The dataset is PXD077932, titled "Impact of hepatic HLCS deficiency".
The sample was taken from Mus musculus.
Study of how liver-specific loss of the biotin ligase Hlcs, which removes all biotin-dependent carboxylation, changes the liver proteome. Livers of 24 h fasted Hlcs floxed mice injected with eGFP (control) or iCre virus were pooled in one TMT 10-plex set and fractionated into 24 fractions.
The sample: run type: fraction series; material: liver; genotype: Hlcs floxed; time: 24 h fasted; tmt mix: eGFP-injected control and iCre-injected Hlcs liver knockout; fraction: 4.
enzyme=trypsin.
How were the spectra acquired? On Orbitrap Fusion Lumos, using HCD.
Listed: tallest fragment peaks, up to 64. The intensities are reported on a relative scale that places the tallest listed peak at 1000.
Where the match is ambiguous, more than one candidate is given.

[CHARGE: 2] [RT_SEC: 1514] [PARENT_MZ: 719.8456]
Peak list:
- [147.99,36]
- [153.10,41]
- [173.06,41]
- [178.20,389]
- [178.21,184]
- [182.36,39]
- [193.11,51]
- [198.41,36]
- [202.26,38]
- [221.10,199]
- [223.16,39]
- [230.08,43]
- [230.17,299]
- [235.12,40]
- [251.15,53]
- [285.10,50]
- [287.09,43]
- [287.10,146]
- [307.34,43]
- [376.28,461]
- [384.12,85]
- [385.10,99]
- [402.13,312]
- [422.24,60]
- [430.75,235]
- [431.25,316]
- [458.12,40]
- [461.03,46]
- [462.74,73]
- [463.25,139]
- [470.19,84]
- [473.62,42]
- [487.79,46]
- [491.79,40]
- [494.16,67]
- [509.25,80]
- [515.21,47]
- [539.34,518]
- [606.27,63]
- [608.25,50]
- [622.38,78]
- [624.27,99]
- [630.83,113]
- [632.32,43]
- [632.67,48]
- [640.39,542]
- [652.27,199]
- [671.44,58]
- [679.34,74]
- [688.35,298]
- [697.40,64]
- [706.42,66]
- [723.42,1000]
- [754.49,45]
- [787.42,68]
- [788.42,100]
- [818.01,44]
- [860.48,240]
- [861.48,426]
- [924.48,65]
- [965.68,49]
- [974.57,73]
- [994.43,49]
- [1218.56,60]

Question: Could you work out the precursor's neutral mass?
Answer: 1437.677 Da, i.e. (m/z − 1.00728) × 2.

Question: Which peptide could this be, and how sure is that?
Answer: DGNDLHM[Oxidation]TYK[TMT6plex], probability 0.99

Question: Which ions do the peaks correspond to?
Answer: 723.42 (y4-CH4SO), 640.39 (y3), 539.34 (y2), 376.28 (y1), 402.13 (b4), 230.17 (whole tag), 860.48 (y5-CH4SO), 430.75 (y5-CH4SO^2), 652.27 (b6), 287.10 (b3), 624.27 (a6), 385.10 (b4-NH3), 384.12 (b4-H2O), 622.38 (y3-H2O), 462.74 (y5^2), 787.42 (y4), 924.48 (y5), 515.21 (b5), 173.06 (b2)

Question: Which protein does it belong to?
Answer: DnaJ homolog subfamily A member 2 (Dnaja2, Q9QYJ0), residues 263 to 272.